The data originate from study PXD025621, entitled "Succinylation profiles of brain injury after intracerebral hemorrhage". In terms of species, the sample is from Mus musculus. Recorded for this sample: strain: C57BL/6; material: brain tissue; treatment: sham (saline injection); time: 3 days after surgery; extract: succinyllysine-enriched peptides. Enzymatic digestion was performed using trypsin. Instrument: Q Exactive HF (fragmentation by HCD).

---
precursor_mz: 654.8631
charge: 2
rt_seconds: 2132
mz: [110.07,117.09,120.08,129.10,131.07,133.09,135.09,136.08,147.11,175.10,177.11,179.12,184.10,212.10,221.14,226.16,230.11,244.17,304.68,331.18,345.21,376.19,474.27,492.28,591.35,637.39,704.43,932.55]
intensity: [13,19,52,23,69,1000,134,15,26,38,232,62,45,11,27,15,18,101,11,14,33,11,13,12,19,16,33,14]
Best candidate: AGTFK(succ)LVFTPK
Certainty: high, 99%
Molecular formula: C63H97N13O17
Mass error: -0.7 ppm
Matched intensity: 18%
Source protein: Isocitrate dehydrogenase [NADP], mitochondrial (Idh2, P54071)
Taxon: Mus musculus
Measured neutral mass: 1307.712 Da
Residues the ladder does not order: A1-T3
Interpreted peaks: 120.08: immonium F | 129.10: y1-H2O | 147.11: y1 | 212.10: b3-H2O | 226.16: y2-H2O | 230.11: b3 | 244.17: y2 | 345.21: y3 | 474.27: y4-H2O | 492.28: y4 | 591.35: y5 | 704.43: y6 | 932.55: y7